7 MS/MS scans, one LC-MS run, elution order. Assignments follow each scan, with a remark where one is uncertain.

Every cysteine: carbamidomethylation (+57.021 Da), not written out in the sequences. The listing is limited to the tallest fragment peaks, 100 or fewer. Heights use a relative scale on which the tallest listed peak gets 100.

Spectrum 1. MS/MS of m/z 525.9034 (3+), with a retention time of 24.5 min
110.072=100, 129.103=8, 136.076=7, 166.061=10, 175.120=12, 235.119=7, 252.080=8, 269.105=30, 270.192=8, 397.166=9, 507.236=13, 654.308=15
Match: MHQYPHQFSGGMR (confidence 0.90)
Mass error: +0.8 ppm; Explained intensity: 85%; Backbone bonds with an ion: 5 of 12; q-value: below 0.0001; Order not fixed by the main ion series: M1-H2, Y4-Q7, S9-M12
Ion assignments: 110.072 H immonium, 136.076 Y immonium, 175.120 y1, 235.119 int PH, 269.105 b2, 397.166 b3, 507.236 y5, 654.308 y6

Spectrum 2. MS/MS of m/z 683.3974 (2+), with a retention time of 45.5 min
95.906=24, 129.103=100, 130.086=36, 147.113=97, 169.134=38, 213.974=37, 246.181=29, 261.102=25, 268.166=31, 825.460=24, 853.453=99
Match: DGSRVPLGAPVAVK (confidence 0.60) / another sequence or form (confidence 0.40)
Ion assignments: 129.103 y1-H2O, 130.086 y1-NH3, 147.113 y1, 246.181 y2, 268.166 int PLG, 825.460 a9, 853.453 b9

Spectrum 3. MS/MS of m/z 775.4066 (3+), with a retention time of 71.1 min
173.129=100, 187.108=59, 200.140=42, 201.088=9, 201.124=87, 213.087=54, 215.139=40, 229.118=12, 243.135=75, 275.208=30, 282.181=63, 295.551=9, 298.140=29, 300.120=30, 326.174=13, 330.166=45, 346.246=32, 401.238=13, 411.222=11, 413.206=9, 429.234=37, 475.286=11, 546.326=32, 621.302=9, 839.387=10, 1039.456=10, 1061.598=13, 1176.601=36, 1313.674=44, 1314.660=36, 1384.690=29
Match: VSIEVSPDLAHDTEATIAEAKK (confidence 0.90)
Mass error: +3.1 ppm; Explained intensity: 46%; Backbone bonds with an ion: 9 of 21; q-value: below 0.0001; Order not fixed by the main ion series: V1-S2, I3-E4, V5-A10, T13-I17
Ion assignments: 187.108 b2, 275.208 y2, 282.181 b3-H2O, 300.120 int SPD, 326.174 int PDL, 330.166 int SIE, 346.246 y3, 401.238 a4, 411.222 b4-H2O, 413.206 int EVSP, 429.234 b4, 475.286 y4, 546.326 y5, 1061.598 y10, 1176.601 y11, 1313.674 y12

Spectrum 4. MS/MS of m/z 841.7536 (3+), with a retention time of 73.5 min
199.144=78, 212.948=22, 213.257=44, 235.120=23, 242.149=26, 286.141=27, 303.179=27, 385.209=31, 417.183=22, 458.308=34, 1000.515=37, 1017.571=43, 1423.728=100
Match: VVGEVMGQYHPHGDAPIYDALVR (confidence 0.60) / another sequence or form (confidence 0.40)
Ion assignments: 199.144 b2, 235.120 int HP, 286.141 int VGE, 385.209 b4, 417.183 int GEVM, 458.308 y4, 1017.571 y9, 1423.728 y13

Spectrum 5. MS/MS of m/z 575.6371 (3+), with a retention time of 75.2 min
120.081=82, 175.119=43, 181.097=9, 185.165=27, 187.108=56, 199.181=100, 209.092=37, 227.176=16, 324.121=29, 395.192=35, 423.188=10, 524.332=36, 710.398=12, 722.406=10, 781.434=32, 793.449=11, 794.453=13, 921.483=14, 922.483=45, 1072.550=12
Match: EPDVVIGSFAADHVIR (confidence 0.90)
Mass error: +0.1 ppm; Explained intensity: 47%; Backbone bonds with an ion: 5 of 15; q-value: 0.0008; Order not fixed by the main ion series: E1-I6, G7-F9, A11-D12, H13-I15
Ion assignments: 120.081 F immonium, 175.119 y1, 209.092 b2-H2O, 324.121 b3-H2O, 423.188 b4-H2O, 524.332 y4, 710.398 y6, 781.434 y7, 1072.550 y10

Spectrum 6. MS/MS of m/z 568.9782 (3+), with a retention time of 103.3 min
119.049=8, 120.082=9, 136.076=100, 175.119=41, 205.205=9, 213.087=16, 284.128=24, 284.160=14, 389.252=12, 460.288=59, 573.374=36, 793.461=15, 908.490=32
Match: LSTLPDAVDGYIATLR (confidence 0.90)
Mass error: +2.0 ppm; Explained intensity: 93%; Backbone bonds with an ion: 6 of 15; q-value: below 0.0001; Order not fixed by the main ion series: L1-V8, G10-Y11, T14-L15
Ion assignments: 136.076 Y immonium, 175.119 y1, 213.087 int PD, 284.128 int PDA, 284.160 b3-H2O, 389.252 y3, 460.288 y4, 573.374 y5, 793.461 y7, 908.490 y8

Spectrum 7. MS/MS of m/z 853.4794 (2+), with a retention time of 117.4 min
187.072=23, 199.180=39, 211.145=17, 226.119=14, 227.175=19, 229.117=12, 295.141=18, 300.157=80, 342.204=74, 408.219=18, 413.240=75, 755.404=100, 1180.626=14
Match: LLDAIPGASIPLGGGAGGGL (confidence 0.90)
Mass error: +1.9 ppm; Explained intensity: 93%; Backbone bonds with an ion: 5 of 19; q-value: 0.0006; Order not fixed by the main ion series: P6-I10, P11-L20
Ion assignments: 187.072 int DA, 199.180 a2, 211.145 int IP, 226.119 int PGA, 227.175 b2, 229.117 int LD, 300.157 int LDA, 342.204 b3, 413.240 b4, 755.404 y10, 1180.626 y15

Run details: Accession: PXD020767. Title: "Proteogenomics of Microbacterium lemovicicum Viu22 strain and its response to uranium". Sample from Microbacterium sp. LEw-1055. Sample conditions: strain: Viu22. Digestion: trypsin. Instrument | Q Exactive HF.